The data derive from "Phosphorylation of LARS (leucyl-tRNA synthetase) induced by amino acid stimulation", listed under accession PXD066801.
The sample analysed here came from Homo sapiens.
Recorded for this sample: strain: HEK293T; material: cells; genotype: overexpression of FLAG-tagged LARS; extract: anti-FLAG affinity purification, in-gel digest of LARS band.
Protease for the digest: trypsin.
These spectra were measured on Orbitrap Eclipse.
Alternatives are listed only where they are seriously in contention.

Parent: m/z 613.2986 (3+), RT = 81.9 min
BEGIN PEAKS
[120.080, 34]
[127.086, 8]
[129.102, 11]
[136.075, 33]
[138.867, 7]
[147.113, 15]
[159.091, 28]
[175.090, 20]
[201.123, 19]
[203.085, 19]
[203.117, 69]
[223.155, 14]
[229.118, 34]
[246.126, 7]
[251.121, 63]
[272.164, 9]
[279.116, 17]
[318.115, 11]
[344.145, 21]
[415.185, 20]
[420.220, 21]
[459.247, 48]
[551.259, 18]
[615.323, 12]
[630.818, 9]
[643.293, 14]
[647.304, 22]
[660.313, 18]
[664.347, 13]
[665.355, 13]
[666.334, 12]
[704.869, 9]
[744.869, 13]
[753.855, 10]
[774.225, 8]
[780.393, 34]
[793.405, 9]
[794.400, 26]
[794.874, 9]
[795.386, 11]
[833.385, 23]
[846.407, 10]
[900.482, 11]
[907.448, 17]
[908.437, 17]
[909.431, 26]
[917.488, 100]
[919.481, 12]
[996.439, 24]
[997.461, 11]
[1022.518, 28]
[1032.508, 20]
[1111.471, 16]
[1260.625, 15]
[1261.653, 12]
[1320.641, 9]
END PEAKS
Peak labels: {"y1": 147.113, "y8": 917.488, "y8^2": 459.247, "y9": 1032.508, "y11": 1260.625, "y11^2": 630.818, "y13^2": 744.869, "y14^2": 780.393, "b2": 279.116, "y1-H2O": 129.102, "a2": 251.121, "int DID": 344.145, "int ADID": 415.185, "immonium F": 120.080}
Ranking:
  FMADIDLDPGC[Carbamidomethyl]TLNKK, probability 0.90
PTMs: carbamidomethylation on C11 | Monoisotopic mass: 1836.8750 Da | Error: -0.6 ppm | Backbone bonds with an ion: 6 of 15 | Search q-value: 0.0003 | Organism: Homo sapiens